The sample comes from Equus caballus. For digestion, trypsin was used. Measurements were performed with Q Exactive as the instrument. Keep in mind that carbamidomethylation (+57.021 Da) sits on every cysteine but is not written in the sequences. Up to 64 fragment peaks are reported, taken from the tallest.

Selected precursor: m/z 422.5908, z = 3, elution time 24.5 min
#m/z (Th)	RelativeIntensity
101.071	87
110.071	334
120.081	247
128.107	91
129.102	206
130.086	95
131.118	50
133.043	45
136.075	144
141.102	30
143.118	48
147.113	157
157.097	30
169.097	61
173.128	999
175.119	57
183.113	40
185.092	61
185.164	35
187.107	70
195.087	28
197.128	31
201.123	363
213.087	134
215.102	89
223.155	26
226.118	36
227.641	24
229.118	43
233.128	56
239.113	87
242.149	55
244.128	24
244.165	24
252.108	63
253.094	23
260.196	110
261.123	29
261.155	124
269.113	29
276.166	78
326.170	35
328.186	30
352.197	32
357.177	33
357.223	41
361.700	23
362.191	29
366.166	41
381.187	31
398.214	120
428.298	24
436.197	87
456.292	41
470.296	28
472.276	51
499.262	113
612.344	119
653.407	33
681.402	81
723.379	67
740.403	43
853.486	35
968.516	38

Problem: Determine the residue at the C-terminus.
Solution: Lysine, i.e. K.

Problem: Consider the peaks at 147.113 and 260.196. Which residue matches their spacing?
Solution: The step is 113.083; leucine or isoleucine (L/I) has residue mass 113.084 and matches it.

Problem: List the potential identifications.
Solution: LSRVPAGLPDLK - 99%

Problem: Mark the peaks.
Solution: y1 147.113 | y2 260.196 | y4 472.276 | b2 201.123 | b3 357.223 | b4 456.292 | b7 681.402 | y1-H2O 129.102 | y1-NH3 130.086 | b2-H2O 183.113 | a2 173.128 | a4 428.298 | a7 653.407 | PAG internal 226.118 | AGL internal 242.149 | LPD internal 326.170
Probably mixed in: SLVDLQLTHNK/3 at m/z 423.24, with y2 261.155 | y3 398.214 | y4 499.262 | y5 612.344 | y6 740.403 | y7 853.486 | y8 968.516